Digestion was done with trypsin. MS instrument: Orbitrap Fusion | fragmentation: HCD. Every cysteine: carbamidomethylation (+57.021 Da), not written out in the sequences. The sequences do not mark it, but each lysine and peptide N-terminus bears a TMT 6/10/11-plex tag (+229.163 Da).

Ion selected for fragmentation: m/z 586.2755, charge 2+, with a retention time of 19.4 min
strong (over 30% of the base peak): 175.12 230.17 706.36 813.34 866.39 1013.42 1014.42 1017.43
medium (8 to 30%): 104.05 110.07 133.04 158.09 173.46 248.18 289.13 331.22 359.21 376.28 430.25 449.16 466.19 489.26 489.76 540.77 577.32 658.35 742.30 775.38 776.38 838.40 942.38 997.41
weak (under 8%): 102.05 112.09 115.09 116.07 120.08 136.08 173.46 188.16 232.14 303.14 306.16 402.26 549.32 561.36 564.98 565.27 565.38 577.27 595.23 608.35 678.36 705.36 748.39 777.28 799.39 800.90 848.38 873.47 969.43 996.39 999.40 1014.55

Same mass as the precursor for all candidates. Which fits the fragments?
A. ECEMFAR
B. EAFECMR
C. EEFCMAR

Which one? B, EAFECMR. Matching the b and y ions to the spectrum gives 4 for A, 11 for B and 4 for C.

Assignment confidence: 0.99
Labelled peaks: 102.05 is Imm-E, 104.05 is Imm-M, 112.09 is Imm-R-NH3, 120.08 is Imm-F, 133.04 is Imm-C(cam), 158.09 is y1-NH3, 175.12 is y1, 230.17 is intact tag, 289.13 is y2-NH3, 306.16 is y2, 331.22 is a1, 359.21 is b1, 402.26 is a2, 430.25 is b2, 449.16 is y3-NH3, 466.19 is y3, 549.32 is a3, 577.27 is parent-H2O 2+, 577.32 is b3, 595.23 is y4, 678.36 is a4, 706.36 is b4, 742.30 is y5, 813.34 is y6, 838.40 is a5, 848.38 is b5-H2O, 866.39 is b5